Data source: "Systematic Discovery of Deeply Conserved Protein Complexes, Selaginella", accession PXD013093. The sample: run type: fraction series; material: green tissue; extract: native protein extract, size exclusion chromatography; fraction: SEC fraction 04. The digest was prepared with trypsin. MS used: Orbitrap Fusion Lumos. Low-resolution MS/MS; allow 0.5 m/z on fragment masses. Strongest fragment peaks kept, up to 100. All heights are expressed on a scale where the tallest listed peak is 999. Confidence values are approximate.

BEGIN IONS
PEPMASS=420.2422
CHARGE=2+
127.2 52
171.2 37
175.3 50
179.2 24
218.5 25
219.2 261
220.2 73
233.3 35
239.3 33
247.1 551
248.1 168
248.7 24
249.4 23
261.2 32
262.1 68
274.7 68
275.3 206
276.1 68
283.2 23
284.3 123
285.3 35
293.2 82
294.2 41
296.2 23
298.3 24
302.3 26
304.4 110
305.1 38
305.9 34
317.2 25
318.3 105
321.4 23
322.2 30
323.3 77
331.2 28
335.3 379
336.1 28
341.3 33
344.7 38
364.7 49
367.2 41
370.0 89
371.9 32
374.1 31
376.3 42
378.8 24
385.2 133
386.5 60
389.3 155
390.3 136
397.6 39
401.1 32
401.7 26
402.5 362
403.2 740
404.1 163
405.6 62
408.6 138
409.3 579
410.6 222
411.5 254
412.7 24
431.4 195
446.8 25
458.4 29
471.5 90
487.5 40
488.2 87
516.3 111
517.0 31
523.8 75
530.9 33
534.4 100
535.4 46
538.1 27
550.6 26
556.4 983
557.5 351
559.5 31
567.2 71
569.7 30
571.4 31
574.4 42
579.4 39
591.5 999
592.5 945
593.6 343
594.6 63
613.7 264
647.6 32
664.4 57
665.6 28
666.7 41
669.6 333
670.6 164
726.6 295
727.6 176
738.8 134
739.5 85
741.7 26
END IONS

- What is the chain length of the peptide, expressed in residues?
  7 residues long.

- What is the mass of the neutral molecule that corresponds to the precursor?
  838.470 Da, the result of (m/z minus 1.00728) times 2.

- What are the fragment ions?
  m/z 175.3: y1 +R
m/z 409.3: y3 +FS
m/z 556.4: y4 +F
m/z 669.6: y5 +L
m/z 335.3: y5 2+
m/z 726.6: y6 +G
m/z 171.2: b2 +LG
m/z 284.3: b3 +L
m/z 431.4: b4 +F
m/z 411.5: p-H2O 2+
m/z 557.5: y4 isotope
m/z 670.6: y5 isotope
m/z 727.6: y6 isotope

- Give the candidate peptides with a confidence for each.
  LGLFFSR
Confidence in the match: 99%
Next best: nothing close